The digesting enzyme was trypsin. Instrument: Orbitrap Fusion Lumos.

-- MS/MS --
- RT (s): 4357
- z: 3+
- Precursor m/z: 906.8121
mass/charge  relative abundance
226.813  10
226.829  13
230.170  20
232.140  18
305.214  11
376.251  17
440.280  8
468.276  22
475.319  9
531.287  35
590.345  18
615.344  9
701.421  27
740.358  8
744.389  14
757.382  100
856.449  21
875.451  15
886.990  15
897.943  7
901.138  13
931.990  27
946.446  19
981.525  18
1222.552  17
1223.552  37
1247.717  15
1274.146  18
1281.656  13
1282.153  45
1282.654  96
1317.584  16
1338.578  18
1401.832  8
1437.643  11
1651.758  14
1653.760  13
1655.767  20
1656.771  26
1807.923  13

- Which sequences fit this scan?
  (tmtpro)-YFQ(deam)SDNAADK(tmtpro)LVPEGIEGR - very high, 99%

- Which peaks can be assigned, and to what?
  757.382	y7
531.287	y5
931.990	b11^2
701.421	y10^2
468.276	b1
856.449	y8
946.446	b5
981.525	b12^2
232.140	y2
1317.584	b9
886.990	y14^2
875.451	b10^2
744.389	b3
901.138	precursor-NH3^3
305.214	cleaved tag
615.344	b2
440.280	a1
1401.832	y10
740.358	y7-NH3